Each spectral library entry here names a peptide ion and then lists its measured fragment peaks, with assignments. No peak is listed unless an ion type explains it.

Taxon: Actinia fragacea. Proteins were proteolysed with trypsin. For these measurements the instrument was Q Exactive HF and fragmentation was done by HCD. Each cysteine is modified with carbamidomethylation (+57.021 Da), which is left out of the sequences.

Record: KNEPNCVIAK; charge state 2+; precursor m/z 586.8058
#1 101.1074 88 a1
#2 102.0548 32 Imm-E
#3 129.1018 1000 y1-H2O
#4 130.0858 140 y1-NH3
#5 133.0424 48 Imm-C(cam)
#6 147.1122 267 y1
#7 200.1385 39 y2-H2O
#8 218.1488 190 y2
#9 226.1181 79 b2-NH3
#10 243.1439 41 b2
#11 331.2326 71 y3
#12 354.1759 45 b3-H2O
#13 355.1590 52 b3-NH3
#14 372.1315 47 internal PNC
#15 372.1585 57 b6^2
#16 372.1837 70 b3
#17 430.3008 42 y4
#18 471.1985 89 internal PNCV
#19 584.2822 67 internal PNCVI
#20 743.3104 74 b6
#21 801.4248 372 y7
#22 842.3779 133 b7
#23 912.4523 55 y8-H2O
#24 930.4666 98 y8
#25 955.4603 68 b8
Posterior probability: 99%

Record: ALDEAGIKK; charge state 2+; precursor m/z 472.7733
#1 102.0550 148 Imm-E
#2 129.1018 1000 y1-H2O
#3 130.0858 156 y1-NH3
#4 147.1121 216 y1
#5 157.1329 487 a2
#6 185.1277 143 b2
#7 275.2067 75 y2
#8 516.3473 104 y5
#9 645.3878 75 y6
#10 760.4154 400 y7
Posterior probability: 99%

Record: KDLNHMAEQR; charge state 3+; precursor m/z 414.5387
#1 101.0709 62 Imm-Q
#2 102.0549 93 Imm-E
#3 104.0528 345 Imm-M
#4 110.0711 932 Imm-H
#5 173.0913 151 internal AE-CO
#6 175.1182 197 y1
#7 201.0861 130 internal AE
#8 201.1224 190 internal DL-CO
#9 224.1135 49 internal NH-CO
#10 226.1175 63 b2-H2O
#11 227.1016 70 b2-NH3
#12 229.1175 54 internal DL
#13 244.1282 43 b2
#14 252.1080 81 internal NH
#15 286.1495 89 y2-NH3
#16 296.1465 150 b5-NH3^2
#17 303.1760 465 y2
#18 304.6595 90 b5^2
#19 386.1796 220 y6^2
#20 397.1830 49 b7-NH3^2
#21 408.8626 63 precursor-NH3^3
#22 432.2180 206 y3
#23 434.6875 70 y7-NH3^2
#24 443.2016 113 y7^2
#25 454.2274 252 b4-NH3
#26 480.2177 79 internal DLNH
#27 491.2294 90 y8-NH3^2
#28 499.7417 57 y8^2
#29 503.2543 1000 y4
#30 548.7427 172 y9-NH3^2
#31 557.2558 266 y9^2
#32 591.2845 158 b5-NH3
#33 608.3120 232 b5
#34 634.2941 669 y5
#35 771.3528 167 y6
#36 885.3935 89 y7
Posterior probability: 99%